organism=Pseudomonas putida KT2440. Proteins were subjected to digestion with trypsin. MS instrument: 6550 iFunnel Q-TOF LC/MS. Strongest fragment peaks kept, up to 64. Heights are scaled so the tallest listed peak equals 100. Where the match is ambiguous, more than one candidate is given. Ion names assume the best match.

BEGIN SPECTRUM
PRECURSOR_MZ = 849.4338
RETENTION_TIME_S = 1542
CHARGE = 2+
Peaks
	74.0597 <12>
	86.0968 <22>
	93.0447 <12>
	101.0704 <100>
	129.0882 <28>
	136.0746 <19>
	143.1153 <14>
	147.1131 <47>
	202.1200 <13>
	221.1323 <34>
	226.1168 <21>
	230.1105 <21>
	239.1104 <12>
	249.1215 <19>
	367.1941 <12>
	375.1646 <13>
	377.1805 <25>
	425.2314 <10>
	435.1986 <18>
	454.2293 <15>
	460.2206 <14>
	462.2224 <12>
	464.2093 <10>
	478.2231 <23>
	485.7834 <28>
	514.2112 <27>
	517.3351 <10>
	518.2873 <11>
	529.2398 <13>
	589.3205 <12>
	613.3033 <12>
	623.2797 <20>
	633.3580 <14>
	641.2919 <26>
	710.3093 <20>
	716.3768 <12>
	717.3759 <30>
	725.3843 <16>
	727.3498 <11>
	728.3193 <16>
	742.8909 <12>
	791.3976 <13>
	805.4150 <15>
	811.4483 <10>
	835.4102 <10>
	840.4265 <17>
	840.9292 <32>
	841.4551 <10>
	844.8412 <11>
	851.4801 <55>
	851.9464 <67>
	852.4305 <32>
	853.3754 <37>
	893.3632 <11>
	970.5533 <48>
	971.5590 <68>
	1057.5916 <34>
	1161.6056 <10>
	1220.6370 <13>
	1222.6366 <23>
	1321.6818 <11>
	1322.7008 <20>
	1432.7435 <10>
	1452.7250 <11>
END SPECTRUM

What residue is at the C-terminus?
The residue is lysine (K).

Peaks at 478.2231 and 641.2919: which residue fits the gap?
A residue mass of 163.0633, that of tyrosine (Y), matches the observed gap of 163.0688.

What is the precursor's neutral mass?
The m/z less the proton mass (1.00728), all multiplied by 2, is 1696.853 Da.

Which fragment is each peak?
101.0704: Q immonium
970.5533: y9
147.1131: y1
221.1323: a2
1057.5916: y10
840.9292: prec-NH3²⁺
485.7834: y9²⁺
641.2919: b5
377.1805: b3
478.2231: b4
86.0968: L/I immonium
623.2797: b5-H2O
710.3093: b6-H2O
136.0746: Y immonium
249.1215: b2
840.4265: prec-H2O²⁺
725.3843: y13²⁺
728.3193: b6
454.2293: int(PQID)
460.2206: b4-H2O
1220.6370: y11
716.3768: y13-H2O²⁺
74.0597: a1
1321.6818: y12
1452.7250: b13
1432.7435: y13-NH3
517.3351: y5

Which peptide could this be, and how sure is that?
TFQTYSPQIDSLAVK
Confidence in the match: high
Other candidates: none in contention

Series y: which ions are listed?
y1, y5, y9, y10, y11, y12 and y13.